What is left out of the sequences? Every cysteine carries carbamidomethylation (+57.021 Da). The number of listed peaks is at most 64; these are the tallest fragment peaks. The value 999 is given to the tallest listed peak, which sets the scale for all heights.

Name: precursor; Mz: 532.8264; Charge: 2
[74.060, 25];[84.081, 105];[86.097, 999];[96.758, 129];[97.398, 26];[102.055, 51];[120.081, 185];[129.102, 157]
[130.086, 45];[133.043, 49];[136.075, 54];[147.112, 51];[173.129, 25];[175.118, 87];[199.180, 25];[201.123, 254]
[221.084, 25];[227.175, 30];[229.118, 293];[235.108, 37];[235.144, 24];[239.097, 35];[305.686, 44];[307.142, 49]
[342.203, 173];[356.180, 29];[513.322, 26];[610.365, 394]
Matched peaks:
immonium L/I: 86.10
y5: 610.37
b2: 229.12
a2: 201.12
b3: 342.20
y1: 175.12
y5(2+): 305.69
IL internal: 227.18
IL-CO internal: 199.18
Potential peptides:
  DILIPPIQR (99%)
Formula: C49H85N13O13
Error: -0.7 ppm
Intensity explained: 67%
Cleavages seen: 4 of 8
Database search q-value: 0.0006
Measured neutral mass: 1063.638 Da
Residues the ladder does not order: D1-I2, P5-Q8

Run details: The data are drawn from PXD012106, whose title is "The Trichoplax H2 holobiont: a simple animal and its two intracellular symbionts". Source species: Trichoplax sp. H2. Recorded for this sample: material: whole animals. Enzyme used for proteolysis: trypsin. Instrument: Q Exactive, HCD.